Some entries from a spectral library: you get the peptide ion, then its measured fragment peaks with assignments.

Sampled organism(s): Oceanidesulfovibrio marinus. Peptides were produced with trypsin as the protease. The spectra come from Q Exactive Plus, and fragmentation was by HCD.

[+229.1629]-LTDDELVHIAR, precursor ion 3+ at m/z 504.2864
- 102.055 -> 26 "imm E"
- 110.072 -> 55 "imm H"
- 120.081 -> 10
- 149.045 -> 17
- 155.081 -> 18
- 167.055 -> 8
- 175.119 -> 34 "y(1)"
- 220.761 -> 23
- 223.155 -> 14
- 230.170 -> 38 "intact tag"
- 237.135 -> 10
- 246.156 -> 23 "y(2)"
- 248.653 -> 82 "y(4)^2"
- 251.150 -> 12
- 281.051 -> 9
- 298.187 -> 17 "y(5)^2"
- 299.061 -> 28
- 300.061 -> 31
- 301.207 -> 13
- 310.139 -> 7
- 315.155 -> 8
- 323.691 -> 9
- 324.192 -> 16
- 330.199 -> 56
- 330.701 -> 63
- 343.254 -> 12 "b(1)"
- 345.977 -> 8
- 350.218 -> 7 "int(LVH)"
- 359.239 -> 64 "y(3)"
- 360.028 -> 7
- 375.273 -> 9
- 376.275 -> 40
- 410.245 -> 11 "y(7)-H2O^2"
- 416.037 -> 14
- 463.306 -> 12
- 464.270 -> 18
- 472.782 -> 19
- 479.271 -> 9 "y(4)-NH3"
- 496.298 -> 100 "y(4)"
- 522.341 -> 17
- 559.329 -> 26 "b(3)"
- 562.338 -> 49
- 563.341 -> 62
- 595.366 -> 46 "y(5)"
- 635.425 -> 12
- 646.375 -> 28
- 647.380 -> 43
- 659.392 -> 51
- 660.395 -> 61
- 664.388 -> 43
- 665.390 -> 49
- 674.356 -> 62 "b(4)"
- 708.449 -> 10 "y(6)"
- 759.457 -> 6
- 760.462 -> 10
- 775.403 -> 12 "a(5)"
- 777.472 -> 15
- 778.476 -> 25
- 803.399 -> 82 "b(5)"
- 848.504 -> 7
- 849.514 -> 13
- 888.487 -> 9 "a(6)"
- 916.482 -> 42 "b(6)"
- 1015.553 -> 15 "b(7)"
Match confidence: secure

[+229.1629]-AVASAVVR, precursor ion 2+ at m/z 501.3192
- 112.087 -> 3 "imm R-NH3"
- 115.500 -> 2
- 116.071 -> 5
- 125.326 -> 6
- 125.332 -> 4
- 125.452 -> 3
- 125.457 -> 4
- 132.438 -> 2
- 135.689 -> 2
- 142.097 -> 7
- 157.108 -> 2 "y(1)-H2O"
- 158.092 -> 18 "y(1)-NH3"
- 175.119 -> 100 "y(1)"
- 176.159 -> 2
- 185.984 -> 2
- 186.153 -> 2
- 188.159 -> 3
- 199.144 -> 4 "int(VV)"
- 220.790 -> 5
- 220.804 -> 13
- 230.170 -> 35 "intact tag"
- 232.163 -> 2
- 257.160 -> 21 "y(2)-NH3"
- 273.212 -> 13 "a(1)"
- 274.186 -> 3 "y(2)"
- 301.207 -> 22 "b(1)"
- 301.673 -> 3
- 306.189 -> 8
- 308.548 -> 2
- 315.194 -> 4
- 315.260 -> 3
- 329.181 -> 3 "int(VASA)"
- 356.229 -> 5 "y(3)-NH3"
- 372.281 -> 3 "a(2)"
- 400.276 -> 14 "b(2)"
- 414.037 -> 2
- 444.290 -> 3 "y(4)"
- 471.312 -> 8 "b(3)"
- 479.790 -> 3
- 490.412 -> 2
- 492.313 -> 10 "p-H2O^2"
- 531.323 -> 4 "y(5)"
- 540.334 -> 2 "b(4)-H2O"
- 546.273 -> 2
- 558.344 -> 8 "b(4)"
- 563.706 -> 2
- 585.380 -> 2
- 595.282 -> 3
- 601.387 -> 5 "a(5)"
- 602.360 -> 11 "y(6)"
- 611.371 -> 8 "b(5)-H2O"
- 628.383 -> 3
- 629.382 -> 41 "b(5)"
- 660.334 -> 2
- 671.678 -> 2
- 700.454 -> 2 "a(6)"
- 701.429 -> 19 "y(7)"
- 727.445 -> 3
- 728.206 -> 2
- 728.450 -> 52 "b(6)"
- 772.469 -> 11
- 827.521 -> 13 "b(7)"
- 843.504 -> 34
Match confidence: secure

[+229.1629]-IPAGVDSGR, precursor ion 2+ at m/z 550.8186
- 112.087 -> 5 "imm R-NH3"
- 115.087 -> 2
- 116.071 -> 2
- 137.700 -> 3
- 137.707 -> 2
- 137.826 -> 2
- 158.092 -> 12 "y(1)-NH3"
- 169.097 -> 3 "int(PA)"
- 173.150 -> 3
- 175.119 -> 27 "y(1)"
- 175.156 -> 3
- 176.160 -> 4
- 188.160 -> 2
- 215.114 -> 5 "y(2)-NH3"
- 220.524 -> 5
- 229.166 -> 6
- 230.170 -> 86 "intact tag"
- 239.095 -> 2
- 248.181 -> 11
- 272.136 -> 4
- 300.204 -> 4
- 302.146 -> 6 "y(3)-NH3"
- 315.259 -> 62 "a(1)"
- 319.172 -> 79 "y(3)"
- 342.251 -> 3
- 343.254 -> 97 "b(1)"
- 379.693 -> 4 "y(8)^2"
- 395.225 -> 2
- 413.288 -> 3
- 417.173 -> 2 "y(4)-NH3"
- 434.200 -> 2 "y(4)"
- 440.214 -> 8 "int(PAGVD)"
- 444.301 -> 2
- 475.262 -> 24
- 511.344 -> 3 "b(3)"
- 512.356 -> 3
- 515.338 -> 3
- 528.947 -> 13
- 529.281 -> 7
- 536.350 -> 9
- 541.809 -> 4 "p-H2O^2"
- 542.809 -> 5
- 568.366 -> 5 "b(4)"
- 590.289 -> 4 "y(6)"
- 627.384 -> 15
- 644.382 -> 9
- 661.327 -> 4 "y(7)"
- 667.436 -> 4 "b(5)"
- 669.330 -> 3
- 714.419 -> 5
- 715.344 -> 3
- 740.367 -> 3 "y(8)-H2O"
- 741.355 -> 4 "y(8)-NH3"
- 743.449 -> 2
- 758.379 -> 100 "y(8)"
- 782.461 -> 25 "b(6)"
- 802.441 -> 3
- 813.483 -> 2
- 869.493 -> 2 "b(7)"
- 871.465 -> 4
- 926.499 -> 2
- 927.515 -> 2
- 942.501 -> 12
- 944.509 -> 18
Match confidence: secure

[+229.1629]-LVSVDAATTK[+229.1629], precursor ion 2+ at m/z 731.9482
- 136.076 -> 98
- 156.077 -> 9
- 173.149 -> 8
- 175.119 -> 27
- 176.160 -> 14
- 182.980 -> 7
- 212.103 -> 7
- 230.170 -> 100 "intact tag"
- 248.181 -> 14
- 294.218 -> 7
- 315.259 -> 16 "a(1)"
- 331.217 -> 19
- 335.123 -> 30
- 343.253 -> 60 "b(1)"
- 376.275 -> 41 "y(1)"
- 414.327 -> 7 "a(2)"
- 423.231 -> 6
- 442.322 -> 40 "b(2)"
- 444.301 -> 6
- 458.750 -> 8
- 471.294 -> 10
- 477.323 -> 15 "y(2)"
- 506.813 -> 24
- 529.355 -> 16 "b(3)"
- 531.333 -> 7
- 562.355 -> 15
- 563.356 -> 21
- 566.267 -> 19
- 578.369 -> 16 "y(3)"
- 587.427 -> 10
- 597.864 -> 8
- 602.353 -> 8
- 604.313 -> 30
- 606.870 -> 18
- 628.423 -> 10 "b(4)"
- 632.384 -> 7 "y(4)-NH3"
- 649.407 -> 10 "y(4)"
- 660.376 -> 63
- 691.398 -> 12
- 699.424 -> 10
- 703.416 -> 18 "y(5)-NH3"
- 709.943 -> 10
- 710.060 -> 9
- 710.382 -> 7
- 720.445 -> 40 "y(5)"
- 722.878 -> 12
- 722.943 -> 15 "p-H2O^2"
- 726.411 -> 6
- 743.449 -> 40 "b(5)"
- 752.435 -> 7
- 814.486 -> 10 "b(6)"
- 819.458 -> 8
- 835.471 -> 18 "y(6)"
- 859.479 -> 29
- 885.527 -> 10 "b(7)"
- 916.495 -> 10
- 934.544 -> 7 "y(7)"
- 1021.574 -> 30 "y(8)"
- 1028.457 -> 8
- 1120.641 -> 23 "y(9)"
- 1132.572 -> 10
- 1304.759 -> 15
- 1307.796 -> 8
- 1308.796 -> 9
Match confidence: secure

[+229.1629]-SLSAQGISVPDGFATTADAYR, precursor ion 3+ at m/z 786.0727
- 110.072 -> 10
- 120.081 -> 61 "imm F"
- 136.076 -> 14 "imm Y"
- 143.118 -> 15
- 175.119 -> 16 "y(1)"
- 183.113 -> 10
- 185.092 -> 8 "int(PD-CO)"
- 213.087 -> 18 "int(PD)"
- 230.170 -> 19 "intact tag"
- 240.134 -> 42
- 248.180 -> 16
- 270.108 -> 18 "int(PDG)"
- 285.676 -> 11
- 303.194 -> 8
- 358.710 -> 14
- 368.192 -> 6
- 371.171 -> 7
- 376.275 -> 21
- 387.221 -> 41
- 389.181 -> 16
- 409.219 -> 33 "y(3)"
- 417.176 -> 9 "int(PDGF)"
- 430.288 -> 6 "b(2)"
- 443.763 -> 7
- 460.219 -> 8
- 469.268 -> 7
- 478.274 -> 18
- 487.278 -> 15
- 491.303 -> 6
- 517.319 -> 13 "b(3)"
- 524.247 -> 7 "y(4)"
- 570.344 -> 7 "b(4)-H2O"
- 588.355 -> 29 "b(4)"
- 595.282 -> 8 "y(5)"
- 601.339 -> 13
- 642.796 -> 22 "y(12)^2"
- 666.393 -> 6
- 672.375 -> 12
- 676.383 -> 9
- 678.296 -> 10
- 684.428 -> 6
- 696.329 -> 12 "y(6)"
- 714.422 -> 24
- 716.413 -> 53 "b(5)"
- 747.420 -> 6
- 754.441 -> 8
- 757.471 -> 7
- 759.444 -> 6
- 773.435 -> 68 "b(6)"
- 791.379 -> 7
- 797.378 -> 21 "y(7)"
- 862.417 -> 15
- 868.415 -> 27 "y(8)"
- 886.518 -> 15 "b(7)"
- 926.523 -> 6
- 927.022 -> 14
- 955.540 -> 51 "b(8)-H2O"
- 973.551 -> 25 "b(8)"
- 1009.485 -> 7
- 1054.608 -> 18 "b(9)-H2O"
- 1072.502 -> 29 "y(10)"
- 1072.621 -> 9 "b(9)"
- 1187.531 -> 11 "y(11)"
- 1284.584 -> 100 "y(12)"
Match confidence: secure